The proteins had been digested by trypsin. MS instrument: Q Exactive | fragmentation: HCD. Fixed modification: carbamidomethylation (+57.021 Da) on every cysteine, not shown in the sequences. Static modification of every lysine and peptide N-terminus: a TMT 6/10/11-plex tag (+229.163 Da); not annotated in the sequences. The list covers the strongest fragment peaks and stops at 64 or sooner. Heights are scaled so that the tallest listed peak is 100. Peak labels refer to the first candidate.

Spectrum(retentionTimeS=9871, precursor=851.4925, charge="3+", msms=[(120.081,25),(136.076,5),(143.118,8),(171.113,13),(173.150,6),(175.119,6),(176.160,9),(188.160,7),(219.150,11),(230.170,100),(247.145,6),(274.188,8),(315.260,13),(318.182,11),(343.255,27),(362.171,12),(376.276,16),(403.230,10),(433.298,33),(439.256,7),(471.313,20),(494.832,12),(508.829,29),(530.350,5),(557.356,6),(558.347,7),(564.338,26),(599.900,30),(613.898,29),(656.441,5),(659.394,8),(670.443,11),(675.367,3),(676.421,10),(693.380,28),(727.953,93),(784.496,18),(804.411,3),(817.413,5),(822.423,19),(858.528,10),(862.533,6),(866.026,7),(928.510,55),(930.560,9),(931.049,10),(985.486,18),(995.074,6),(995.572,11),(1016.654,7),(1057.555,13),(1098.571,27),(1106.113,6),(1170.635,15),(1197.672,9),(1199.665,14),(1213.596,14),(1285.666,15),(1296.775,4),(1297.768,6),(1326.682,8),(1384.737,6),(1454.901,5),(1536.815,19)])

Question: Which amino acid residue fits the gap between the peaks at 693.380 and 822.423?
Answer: The interval measures 129.043 and matches glutamate (E), residue mass 129.043.

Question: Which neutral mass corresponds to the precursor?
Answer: 2551.456 Da [(m/z − 1.00728) × 3].

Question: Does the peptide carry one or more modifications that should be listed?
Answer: The answer is no.

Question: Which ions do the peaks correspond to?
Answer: 136.076 = imm Y; 230.170 = whole tag; 315.260 = a1; 343.255 = b1; 376.276 = y1; 433.298 = y2; 439.256 = int(PIID); 471.313 = b2; 508.829 = b5²⁺; 530.350 = a3; 557.356 = b6²⁺; 558.347 = b3; 564.338 = y3; 613.898 = b7²⁺; 659.394 = b4; 670.443 = b8²⁺; 675.367 = y4-H2O; 693.380 = y4; 727.953 = b9²⁺; 784.496 = b10²⁺; 804.411 = y5-H2O; 822.423 = y5; 866.026 = b11²⁺; 985.486 = y6; 995.074 = b13²⁺; 995.572 = b13²⁺ M+1; 1016.654 = b5; 1098.571 = y7; 1213.596 = y8; 1326.682 = y9; 1454.901 = b9; 1536.815 = y11

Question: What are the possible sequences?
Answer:
1) LQSTKPIIDLYEEMGK - 99%